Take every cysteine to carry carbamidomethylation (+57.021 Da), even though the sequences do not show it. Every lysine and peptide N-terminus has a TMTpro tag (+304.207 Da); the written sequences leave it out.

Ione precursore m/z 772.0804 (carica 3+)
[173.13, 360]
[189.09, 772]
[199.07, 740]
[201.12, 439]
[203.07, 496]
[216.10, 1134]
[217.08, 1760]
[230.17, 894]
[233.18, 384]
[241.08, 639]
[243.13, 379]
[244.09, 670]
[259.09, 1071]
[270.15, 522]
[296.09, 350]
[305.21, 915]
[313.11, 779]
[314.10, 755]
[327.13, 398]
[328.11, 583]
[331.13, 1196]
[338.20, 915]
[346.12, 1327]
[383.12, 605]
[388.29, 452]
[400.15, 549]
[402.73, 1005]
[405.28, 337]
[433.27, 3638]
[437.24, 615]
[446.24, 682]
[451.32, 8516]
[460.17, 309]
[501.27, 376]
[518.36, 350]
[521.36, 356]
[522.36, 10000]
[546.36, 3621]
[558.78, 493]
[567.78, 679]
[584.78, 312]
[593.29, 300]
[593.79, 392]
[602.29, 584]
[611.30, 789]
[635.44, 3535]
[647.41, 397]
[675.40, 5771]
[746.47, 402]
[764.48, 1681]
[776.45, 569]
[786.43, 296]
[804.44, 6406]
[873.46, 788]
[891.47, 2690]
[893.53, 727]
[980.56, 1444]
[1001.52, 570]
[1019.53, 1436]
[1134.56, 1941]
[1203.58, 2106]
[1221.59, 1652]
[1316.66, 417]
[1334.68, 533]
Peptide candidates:
- QLEESQDSLSEELAK | 99%
Modified residues: only the fixed ones
Elemental formula: C86[13C]14H166N20[15N]4O37
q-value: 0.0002
Precursor neutral mass: 2313.219 Da
Residues whose order the peaks leave open: none
Peak labels: 522.36 = y2; 451.32 = y1; 804.44 = b4; 675.40 = b3; 433.27 = b1; 546.36 = b2; 635.44 = y3; 891.47 = b5; 1203.58 = b8-H2O; 1134.56 = b7; 217.08 = internal ES; 764.48 = y4; 1221.59 = b8; 980.56 = y6; 1019.53 = b6; 346.12 = internal EES; 331.13 = internal SQD; 216.10 = internal SQ; 259.09 = internal EE; 305.21 = cleaved tag; 873.46 = b5-H2O; 313.11 = internal SQD-H2O; 189.09 = internal ES-CO; 199.07 = internal ES-H2O; 893.53 = y5; 244.09 = internal QD; 241.08 = internal EE-H2O; 328.11 = internal EES-H2O; 1001.52 = b6-H2O; 776.45 = a4; 1334.68 = b9; 203.07 = internal DS; 201.12 = internal SL; 1316.66 = b9-H2O; 746.47 = y4-H2O; 647.41 = a3; 243.13 = internal LE; 173.13 = internal SL-CO; 518.36 = a2; 405.28 = a1; 460.17 = internal ESQD; 786.43 = b4-H2O

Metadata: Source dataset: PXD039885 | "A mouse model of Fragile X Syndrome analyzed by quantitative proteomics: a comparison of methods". Sample species: Mus musculus. The sample: material: cerebellum; tmt mix: wild type and Fmr1 knockout. Proteins were digested with trypsin. Instrument: Orbitrap Eclipse (fragmentation by HCD).